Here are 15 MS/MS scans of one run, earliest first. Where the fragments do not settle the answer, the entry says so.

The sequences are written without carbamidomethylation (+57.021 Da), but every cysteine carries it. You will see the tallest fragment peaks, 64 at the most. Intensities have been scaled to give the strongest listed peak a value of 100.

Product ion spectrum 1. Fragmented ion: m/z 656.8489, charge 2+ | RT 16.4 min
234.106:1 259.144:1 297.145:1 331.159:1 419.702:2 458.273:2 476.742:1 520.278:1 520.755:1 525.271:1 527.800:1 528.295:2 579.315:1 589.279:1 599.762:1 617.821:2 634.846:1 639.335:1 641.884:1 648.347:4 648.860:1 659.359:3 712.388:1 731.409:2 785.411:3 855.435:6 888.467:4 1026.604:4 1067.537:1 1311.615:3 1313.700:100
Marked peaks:
528.295,y5
855.435,y8 +PTE
458.273,b4
785.411,b7 +PTE
1067.537,b10 +GPQ
419.702,y8-17^2
639.335,b6-17
525.271,b10-18^2
648.347,prec-17^2
Possible peptides: {"SLTRPTEGPQAR": 0.90}
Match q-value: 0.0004
Protein match: Methyltransferase (CCNA_01388, A0A0H3C786)
Residues the ladder does not order: S1-R4, P5-E7, G8-Q10, A11-R12

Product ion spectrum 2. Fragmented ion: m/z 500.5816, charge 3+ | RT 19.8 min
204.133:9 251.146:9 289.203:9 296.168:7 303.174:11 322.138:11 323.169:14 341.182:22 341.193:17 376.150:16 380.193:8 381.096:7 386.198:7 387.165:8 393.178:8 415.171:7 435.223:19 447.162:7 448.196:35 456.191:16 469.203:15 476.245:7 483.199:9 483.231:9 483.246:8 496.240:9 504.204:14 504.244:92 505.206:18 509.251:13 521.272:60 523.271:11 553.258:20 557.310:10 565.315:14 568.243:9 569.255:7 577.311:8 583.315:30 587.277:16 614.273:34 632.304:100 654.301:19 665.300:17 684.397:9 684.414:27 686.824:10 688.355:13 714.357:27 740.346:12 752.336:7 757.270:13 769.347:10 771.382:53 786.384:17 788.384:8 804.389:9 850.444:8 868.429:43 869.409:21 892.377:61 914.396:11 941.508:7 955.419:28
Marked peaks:
204.133,y2 +GK
341.193,y3 +H
583.315,y5 +EL
714.357,y6 +M
771.382,y7 +G
386.198,y7^2
868.429,y8 +P
341.182,b3 +KPD
504.244,b4 +Y
632.304,b5 +Q
786.384,b7 +PG
565.315,y5-18
323.169,b3-18
769.347,b7-17
376.150,int. PDY
380.193,int. ELH
Possible peptides: {"KPDYQPGMELHGK": 0.99}
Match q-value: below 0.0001
Protein match: Electron transfer flavoprotein-ubiquinone oxidoreductase (fzeA, A0A0H3C7Z9)
Residues the ladder does not order: K1-D3, E9-L10, G12-K13

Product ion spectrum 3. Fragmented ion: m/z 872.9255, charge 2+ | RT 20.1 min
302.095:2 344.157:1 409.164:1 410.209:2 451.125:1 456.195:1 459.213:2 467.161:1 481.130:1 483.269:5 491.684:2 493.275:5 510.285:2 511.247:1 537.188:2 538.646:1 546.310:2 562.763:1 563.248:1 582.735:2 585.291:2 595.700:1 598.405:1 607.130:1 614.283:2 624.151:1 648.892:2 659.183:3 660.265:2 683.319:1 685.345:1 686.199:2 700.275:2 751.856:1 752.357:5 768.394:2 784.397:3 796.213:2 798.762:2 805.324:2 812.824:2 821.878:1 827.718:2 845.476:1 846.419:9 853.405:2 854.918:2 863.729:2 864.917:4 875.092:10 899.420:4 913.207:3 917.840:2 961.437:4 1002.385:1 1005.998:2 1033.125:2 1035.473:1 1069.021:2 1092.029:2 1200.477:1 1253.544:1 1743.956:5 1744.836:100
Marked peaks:
483.269,y4
846.419,y7 +PHE
961.437,y8 +D
683.319,y11^2 +IYQ
751.856,y12^2 +H
493.275,b4
784.397,b6 +YQ
899.420,b7 +D
1744.836,prec
Possible peptides: {"IEHIYQDPHEPNPR": 0.90}
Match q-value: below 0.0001
Protein match: GDP-mannose 4,6-dehydratase (gmd, A0A0H3C5Y5)
Residues the ladder does not order: I1-E2, Y5-Q6, P8-E10, P11-R14

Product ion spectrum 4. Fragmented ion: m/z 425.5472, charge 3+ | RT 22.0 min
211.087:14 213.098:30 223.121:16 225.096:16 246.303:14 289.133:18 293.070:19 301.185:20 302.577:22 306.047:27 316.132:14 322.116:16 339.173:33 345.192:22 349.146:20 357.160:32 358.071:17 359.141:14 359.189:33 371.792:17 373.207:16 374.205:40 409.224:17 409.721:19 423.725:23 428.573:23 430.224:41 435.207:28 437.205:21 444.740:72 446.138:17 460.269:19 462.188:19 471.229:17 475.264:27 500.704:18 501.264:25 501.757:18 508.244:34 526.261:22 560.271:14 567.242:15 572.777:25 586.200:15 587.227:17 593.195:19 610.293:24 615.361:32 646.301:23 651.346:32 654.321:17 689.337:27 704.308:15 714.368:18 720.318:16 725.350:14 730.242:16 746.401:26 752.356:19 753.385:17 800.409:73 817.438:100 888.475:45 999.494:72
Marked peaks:
615.361,y5
746.401,y6 +M
817.438,y7 +A
409.224,y7^2
888.475,y8 +A
444.740,y8^2
800.409,y7-17
359.189,int. AMR
430.224,int. AAMR
Possible peptides: {"AWEAAMRPNTK": 0.90}
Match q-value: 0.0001
Protein match: O-succinylhomoserine sulfhydrylase (metZ, A0A0H3C9I9)
Residues the ladder does not order: A1-E3, R7-K11

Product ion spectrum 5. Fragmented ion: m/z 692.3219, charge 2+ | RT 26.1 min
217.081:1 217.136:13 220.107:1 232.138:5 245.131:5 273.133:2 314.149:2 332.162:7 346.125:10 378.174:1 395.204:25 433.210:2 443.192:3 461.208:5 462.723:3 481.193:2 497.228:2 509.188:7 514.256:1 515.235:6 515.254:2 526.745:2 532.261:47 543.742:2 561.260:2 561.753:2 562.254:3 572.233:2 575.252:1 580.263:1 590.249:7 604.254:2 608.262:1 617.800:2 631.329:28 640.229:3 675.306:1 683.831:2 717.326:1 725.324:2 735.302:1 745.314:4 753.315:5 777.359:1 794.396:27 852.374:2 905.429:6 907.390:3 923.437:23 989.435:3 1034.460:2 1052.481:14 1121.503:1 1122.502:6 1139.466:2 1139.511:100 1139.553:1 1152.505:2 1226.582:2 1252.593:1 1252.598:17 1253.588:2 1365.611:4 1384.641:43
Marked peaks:
232.138,y2 +GR
395.204,y3 +Y
532.261,y4 +H
631.329,y5 +V
794.396,y6 +Y
923.437,y7 +E
1052.481,y8 +E
526.745,y8^2
1139.511,y9 +S
1252.598,y10 +I
245.131,b2 +MI
332.162,b3 +S
461.208,b4 +E
590.249,b5 +E
753.315,b6 +Y
852.374,b7 +V
989.435,b8 +H
1152.505,b9 +Y
378.174,y3-17
514.256,y4-18
515.235,y4-17
777.359,y6-17
905.429,y7-18
1034.460,y8-18
1121.503,y9-18
1122.502,y9-17
561.260,y9-18^2
561.753,y9-17^2
617.800,y10-18^2
314.149,b3-18
443.192,b4-18
572.233,b5-18
735.302,b6-18
217.136,a2
433.210,a4
562.254,a5
217.081,int. SE
346.125,int. SEE
509.188,int. SEEY
Possible peptides: {"MISEEYVHYGR": 0.99}
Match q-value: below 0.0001
Protein match: TonB-dependent receptor (CCNA_00451, A0A0H3C3S0)
Residues the ladder does not order: G10-R11

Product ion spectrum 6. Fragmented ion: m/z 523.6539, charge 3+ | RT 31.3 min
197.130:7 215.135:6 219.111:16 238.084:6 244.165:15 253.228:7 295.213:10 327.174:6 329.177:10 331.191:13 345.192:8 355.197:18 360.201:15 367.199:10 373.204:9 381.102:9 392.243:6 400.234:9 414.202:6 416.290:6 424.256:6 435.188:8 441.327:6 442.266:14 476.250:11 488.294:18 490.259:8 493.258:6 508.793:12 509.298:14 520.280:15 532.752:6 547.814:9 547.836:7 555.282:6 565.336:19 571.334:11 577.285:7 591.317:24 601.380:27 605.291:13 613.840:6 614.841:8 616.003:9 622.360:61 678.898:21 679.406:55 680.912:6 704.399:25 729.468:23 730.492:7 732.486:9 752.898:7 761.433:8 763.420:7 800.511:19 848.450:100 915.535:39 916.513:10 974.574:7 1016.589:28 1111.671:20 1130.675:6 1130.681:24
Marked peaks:
360.201,y3 +ANR
488.294,y4 +K
601.380,y5 +I
729.468,y6 +K
800.511,y7 +A
915.535,y8 +D
1016.589,y9 +T
508.793,y9^2
565.336,y10^2 +L
622.360,y11^2 +N
678.898,y12^2 +I
392.243,y7-17^2
1111.671,y10-18
613.840,y11-17^2
442.266,int. INLT
509.298,y9^2 M+1
Possible peptides: {"VLINLTDAKIKANR": 0.99}
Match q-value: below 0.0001
Protein match: TonB-dependent outer membrane receptor ChvT (chvT, A0A0H3CCA6)
Residues the ladder does not order: V1-L2, A12-R14

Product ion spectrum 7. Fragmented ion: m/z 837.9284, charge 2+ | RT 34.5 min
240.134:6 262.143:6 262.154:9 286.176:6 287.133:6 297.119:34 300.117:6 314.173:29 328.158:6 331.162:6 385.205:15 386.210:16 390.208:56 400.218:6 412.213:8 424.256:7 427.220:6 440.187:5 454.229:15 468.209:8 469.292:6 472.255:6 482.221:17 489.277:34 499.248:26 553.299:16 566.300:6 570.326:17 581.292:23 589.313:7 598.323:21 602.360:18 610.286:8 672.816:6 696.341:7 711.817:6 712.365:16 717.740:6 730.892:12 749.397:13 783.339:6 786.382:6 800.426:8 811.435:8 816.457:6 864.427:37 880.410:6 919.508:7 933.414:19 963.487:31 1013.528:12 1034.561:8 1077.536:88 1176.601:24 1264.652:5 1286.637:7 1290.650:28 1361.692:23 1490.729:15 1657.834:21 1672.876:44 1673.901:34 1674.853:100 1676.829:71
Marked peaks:
262.154,y2 +SR
390.208,y3 +Q
489.277,y4 +V
602.360,y5 +I
749.397,y6 +M[Oxidation]
864.427,y7 +D
963.487,y8 +V
1077.536,y9 +N
1176.601,y10 +V
1290.650,y11 +N
1361.692,y12 +A
1490.729,y13 +E
314.173,b3 +LAE
385.205,b4 +A
499.248,b5 +N
598.323,b6 +V
712.365,b7 +N
811.435,b8 +V
472.255,y4-17
800.426,y7-64
482.221,b5-17
581.292,b6-17
286.176,a3
570.326,a6
1674.853,prec
Possible peptides: {"LAEANVNVDM[Oxidation]IVQSR": 0.99}
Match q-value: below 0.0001
Protein match: Aspartokinase (CCNA_00886, A0A0H3C6R1)
Residues the ladder does not order: L1-A2, S14-R15

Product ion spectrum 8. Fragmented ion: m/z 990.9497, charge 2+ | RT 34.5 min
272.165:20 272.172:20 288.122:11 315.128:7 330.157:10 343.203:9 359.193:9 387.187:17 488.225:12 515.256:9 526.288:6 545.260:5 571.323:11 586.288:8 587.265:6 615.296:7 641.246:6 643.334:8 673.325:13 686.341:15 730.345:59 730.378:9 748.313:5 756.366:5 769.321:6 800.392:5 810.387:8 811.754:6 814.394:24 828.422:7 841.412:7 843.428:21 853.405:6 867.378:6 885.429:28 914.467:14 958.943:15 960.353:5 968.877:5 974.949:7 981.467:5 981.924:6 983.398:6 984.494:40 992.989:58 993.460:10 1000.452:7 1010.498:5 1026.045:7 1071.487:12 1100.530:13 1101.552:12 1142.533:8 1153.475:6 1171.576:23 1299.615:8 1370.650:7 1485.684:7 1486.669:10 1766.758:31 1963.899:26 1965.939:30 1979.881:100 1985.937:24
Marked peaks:
1153.475,y10
1766.758,y17
488.225,b5
686.341,b7 +PT
828.422,b9 +AA
1370.650,b14
1485.684,b15 +D
810.387,b9-18
981.924,prec-18^2
Possible peptides: {"TLTGDPTAADDLAQDAM[Oxidation]MK": 0.50, "TLTGDPTAADDLAQDAMM[Oxidation]K": 0.40}
Same sequence; the site is what is uncertain.
Protein match: RNA polymerase EcfG family sigma factor sigT (sigT, A0A0H3CDS0)

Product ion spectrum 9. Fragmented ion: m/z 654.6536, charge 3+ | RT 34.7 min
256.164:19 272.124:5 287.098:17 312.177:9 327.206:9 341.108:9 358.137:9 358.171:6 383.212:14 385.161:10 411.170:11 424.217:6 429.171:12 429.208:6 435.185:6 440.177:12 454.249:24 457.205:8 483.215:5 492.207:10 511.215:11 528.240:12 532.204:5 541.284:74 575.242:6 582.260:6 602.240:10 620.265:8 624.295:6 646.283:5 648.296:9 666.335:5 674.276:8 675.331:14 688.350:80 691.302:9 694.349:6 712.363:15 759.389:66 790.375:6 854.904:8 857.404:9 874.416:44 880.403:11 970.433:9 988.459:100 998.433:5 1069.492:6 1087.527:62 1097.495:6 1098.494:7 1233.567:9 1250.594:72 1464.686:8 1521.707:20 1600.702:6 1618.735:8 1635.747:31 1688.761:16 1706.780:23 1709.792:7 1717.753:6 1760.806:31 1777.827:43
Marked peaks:
312.177,y2 +HR
383.212,y3 +A
454.249,y4 +A
541.284,y5 +S
688.350,y6 +F
759.389,y7 +A
874.416,y8 +D
988.459,y9 +N
1087.527,y10 +V
1250.594,y11 +Y
675.331,y12^2 +V
1464.686,y13 +D
1521.707,y14 +G
1635.747,y15 +N
1706.780,y16 +A
1777.827,y17 +A
256.164,b3 +ALA
327.206,b4 +A
712.363,b8
1233.567,y11-17
666.335,y12-18^2
1618.735,y15-17
1688.761,y16-18
1760.806,y17-17
880.403,y17-18^2
424.217,b5-17
694.349,b8-18
272.124,int. GDV
287.098,int. NGD
358.137,int. ANGD
435.185,int. GDVY
492.207,int. YVND
Possible peptides: {"ALAANGDVYVNDAFSAAHR": 0.99}
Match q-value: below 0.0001
Protein match: Phosphoglycerate kinase (pgk, B8H4J9)
Residues the ladder does not order: A1-L2, H18-R19

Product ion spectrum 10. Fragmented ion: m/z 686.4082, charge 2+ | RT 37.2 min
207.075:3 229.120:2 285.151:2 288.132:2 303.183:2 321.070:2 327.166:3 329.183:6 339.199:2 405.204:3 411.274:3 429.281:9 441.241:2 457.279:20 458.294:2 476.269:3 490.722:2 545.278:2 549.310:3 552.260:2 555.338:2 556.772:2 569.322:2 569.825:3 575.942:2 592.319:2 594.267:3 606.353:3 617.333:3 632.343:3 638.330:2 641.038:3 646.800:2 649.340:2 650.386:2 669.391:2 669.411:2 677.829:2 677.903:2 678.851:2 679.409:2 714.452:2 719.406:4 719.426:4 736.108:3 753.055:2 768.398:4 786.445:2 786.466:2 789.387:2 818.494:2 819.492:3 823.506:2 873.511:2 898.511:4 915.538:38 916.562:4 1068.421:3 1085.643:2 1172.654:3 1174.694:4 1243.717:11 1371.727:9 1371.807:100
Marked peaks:
549.310,y5
719.426,y7 +AV
818.494,y8 +V
915.538,y9 +P
1085.643,y11 +GL
1243.717,y13 +AS
457.279,b5
823.506,b9
898.511,y9-17
327.166,b4-17
429.281,a5
677.903,prec-17^2
1371.807,prec
329.183,int. ASGL
819.492,y8 M+1
Possible peptides: {"KASGLPVAVGFGIR": 0.90}
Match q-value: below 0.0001
Protein match: Tryptophan synthase alpha chain (trpA, B8H661)
Residues the ladder does not order: A2-S3, G4-L5, A8-V9, G10-R14

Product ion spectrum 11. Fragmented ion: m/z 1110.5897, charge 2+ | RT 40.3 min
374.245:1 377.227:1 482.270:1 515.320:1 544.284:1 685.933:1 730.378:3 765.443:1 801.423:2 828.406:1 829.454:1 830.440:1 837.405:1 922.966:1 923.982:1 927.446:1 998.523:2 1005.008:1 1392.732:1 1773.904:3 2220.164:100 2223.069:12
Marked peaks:
374.245,y3 +QVK
1773.904,y16
922.966,y17^2 +A
730.378,b7
829.454,b8 +V
923.982,b17^2
830.440,y15-17^2
Possible peptides: {"VLYAPDAVVNVTEGFRDQVK": 0.90}
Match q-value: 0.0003
Protein match: Quinone oxidoreductase (CCNA_00809, A0A0H3C6C3)
Residues the ladder does not order: V1-Y3, P5-A7, V9-D17, Q18-K20

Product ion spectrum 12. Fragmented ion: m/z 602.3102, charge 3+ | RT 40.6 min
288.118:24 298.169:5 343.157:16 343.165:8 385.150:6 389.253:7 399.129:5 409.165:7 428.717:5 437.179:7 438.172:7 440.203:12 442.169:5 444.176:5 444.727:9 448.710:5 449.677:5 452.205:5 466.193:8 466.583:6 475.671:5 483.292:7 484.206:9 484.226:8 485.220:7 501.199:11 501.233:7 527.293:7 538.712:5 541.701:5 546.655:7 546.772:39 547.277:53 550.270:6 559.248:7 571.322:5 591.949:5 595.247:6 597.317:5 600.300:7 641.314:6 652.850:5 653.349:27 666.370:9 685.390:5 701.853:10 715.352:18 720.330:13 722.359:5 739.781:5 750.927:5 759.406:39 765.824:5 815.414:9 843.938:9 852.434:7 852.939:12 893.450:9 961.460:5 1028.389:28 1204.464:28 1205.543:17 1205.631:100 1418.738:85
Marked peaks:
546.772,y9^2
1205.631,y10 +L
652.850,y11^2 +V
1418.738,y12 +N
759.406,y13^2 +V
852.434,y15^2 +GE
288.118,b3 +TGE
501.233,b5 +VN
600.300,b6 +V
701.853,b13^2
815.414,y14-17^2
843.938,y15-17^2
484.206,b5-17
852.939,y15^2 M+1
Possible peptides: {"TGEVNVLGVFDDRLDR": 0.90}
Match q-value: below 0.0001
Protein match: Polyisoprenylphosphate hexose-1-phosphotransferase hfsE (hfsE, A0A0H3CAU6)
Residues the ladder does not order: G2-E3, G8-R13, L14-R16

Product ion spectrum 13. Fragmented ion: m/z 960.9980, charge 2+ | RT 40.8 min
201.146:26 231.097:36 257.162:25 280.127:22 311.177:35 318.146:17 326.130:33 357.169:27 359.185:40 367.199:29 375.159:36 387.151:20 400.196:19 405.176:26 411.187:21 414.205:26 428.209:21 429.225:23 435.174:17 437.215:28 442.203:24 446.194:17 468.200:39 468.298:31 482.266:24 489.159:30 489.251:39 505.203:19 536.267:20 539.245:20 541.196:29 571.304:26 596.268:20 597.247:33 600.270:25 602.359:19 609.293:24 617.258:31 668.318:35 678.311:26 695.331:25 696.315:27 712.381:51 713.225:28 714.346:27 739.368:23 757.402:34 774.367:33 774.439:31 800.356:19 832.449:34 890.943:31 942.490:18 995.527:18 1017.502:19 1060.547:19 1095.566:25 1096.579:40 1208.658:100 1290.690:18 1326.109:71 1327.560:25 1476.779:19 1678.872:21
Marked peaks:
602.359,y5
774.439,y7 +TA
1095.566,y10 +TGY
1208.658,y11 +I
428.209,b4
257.162,y2-18
757.402,y7-17
489.251,y9-17^2
1290.690,y12-17
1476.779,y14-17
411.187,b4-17
539.245,b5-18
596.268,b6-18
597.247,b6-17
695.331,b7-18
696.315,b7-17
387.151,int. EAEG
Possible peptides: {"NLEAEGVITGYTALVDQK": 0.90}
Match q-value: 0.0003
Protein match: AsnC-family transcriptional regulator (CCNA_03270, A0A0H3CEG3)
Residues the ladder does not order: N1-A4, E5-V7, T9-Y11, T12-A13, L14-K18

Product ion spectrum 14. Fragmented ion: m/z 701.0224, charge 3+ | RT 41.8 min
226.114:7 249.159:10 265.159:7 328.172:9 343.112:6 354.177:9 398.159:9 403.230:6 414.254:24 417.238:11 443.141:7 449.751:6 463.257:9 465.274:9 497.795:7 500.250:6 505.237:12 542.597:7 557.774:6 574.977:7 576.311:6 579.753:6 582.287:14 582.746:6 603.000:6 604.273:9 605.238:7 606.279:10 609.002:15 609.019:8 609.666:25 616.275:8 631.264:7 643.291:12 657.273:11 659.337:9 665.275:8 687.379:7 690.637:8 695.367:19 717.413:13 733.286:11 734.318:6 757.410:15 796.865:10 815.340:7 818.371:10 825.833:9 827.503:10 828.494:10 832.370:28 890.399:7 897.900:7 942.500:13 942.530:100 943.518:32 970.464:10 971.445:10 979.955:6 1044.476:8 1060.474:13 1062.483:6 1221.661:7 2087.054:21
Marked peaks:
717.413,y6
942.530,y8 +PQ
605.238,b5
733.286,b6 +Q
832.370,b7 +V
1060.474,b9 +LD
463.257,y8-17^2
815.340,b7-17
354.177,int. PQQ
582.287,int. PQQEV
695.367,int. PQQEVI
Possible peptides: {"VNMMEQVLDVPQQEVITK": 0.90}
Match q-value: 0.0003
Protein match: Protein QmcA (CCNA_03485, A0A0H3CDE5)
Residues the ladder does not order: V1-E5, L8-D9, P11-Q12, Q13-K18

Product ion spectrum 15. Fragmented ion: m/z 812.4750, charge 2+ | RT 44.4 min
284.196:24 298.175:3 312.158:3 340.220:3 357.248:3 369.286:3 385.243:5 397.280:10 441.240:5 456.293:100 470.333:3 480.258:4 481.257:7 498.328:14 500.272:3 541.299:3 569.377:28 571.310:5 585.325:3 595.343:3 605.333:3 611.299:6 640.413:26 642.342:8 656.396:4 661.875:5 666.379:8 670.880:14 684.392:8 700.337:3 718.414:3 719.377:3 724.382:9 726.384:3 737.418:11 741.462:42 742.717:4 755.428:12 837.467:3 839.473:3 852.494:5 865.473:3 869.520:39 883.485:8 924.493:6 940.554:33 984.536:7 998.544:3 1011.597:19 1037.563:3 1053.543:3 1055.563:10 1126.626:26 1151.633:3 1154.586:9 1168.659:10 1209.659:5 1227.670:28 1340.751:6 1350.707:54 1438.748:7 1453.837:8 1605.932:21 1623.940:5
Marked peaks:
456.293,y4
569.377,y5 +L
640.413,y6 +A
741.462,y7 +T
869.520,y8 +Q
940.554,y9 +A
1011.597,y10 +A
1126.626,y11 +D
1227.670,y12 +T
1340.751,y13 +L
670.880,y13^2
1453.837,y14 +L
284.196,b3 +GLL
397.280,b4 +L
498.328,b5 +T
684.392,b7 +DA
755.428,b8 +A
883.485,b9 +Q
984.536,b10 +T
1055.563,b11 +A
1168.659,b12 +L
852.494,y8-17
1209.659,y12-18
605.333,y12-18^2
661.875,y13-18^2
718.414,y14-18^2
595.343,b6-18
666.379,b7-18
737.418,b8-18
865.473,b9-18
1037.563,b11-18
1151.633,b12-17
369.286,a4
470.333,a5
656.396,a7
1623.940,prec
Possible peptides: {"GLLLTDAAQTALPALR": 0.99}
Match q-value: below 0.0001
Protein match: LysR-family transcriptional regulator (CCNA_01174, A0A0H3C7A7)
Residues the ladder does not order: G1-L2, P13-R16
Another precursor seems to contribute: WSPVTESLLMYAAR, charge 2, m/z 812.41; its peaks: y4 480.258, y5 611.299, y6 724.382, y7 837.467, y8 924.493, y9 1053.543, y10 1154.586, y12 1350.707

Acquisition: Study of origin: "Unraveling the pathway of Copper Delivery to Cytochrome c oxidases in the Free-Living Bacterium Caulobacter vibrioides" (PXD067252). The sample was taken from Caulobacter vibrioides NA1000. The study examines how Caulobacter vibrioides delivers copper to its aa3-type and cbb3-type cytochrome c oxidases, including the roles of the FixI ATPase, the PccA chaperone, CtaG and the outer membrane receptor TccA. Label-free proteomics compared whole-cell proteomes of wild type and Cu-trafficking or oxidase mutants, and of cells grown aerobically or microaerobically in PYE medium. Recorded for this sample: strain: NA1000; material: whole cells. Digestion enzyme: trypsin. Instrument for these spectra: timsTOF Pro.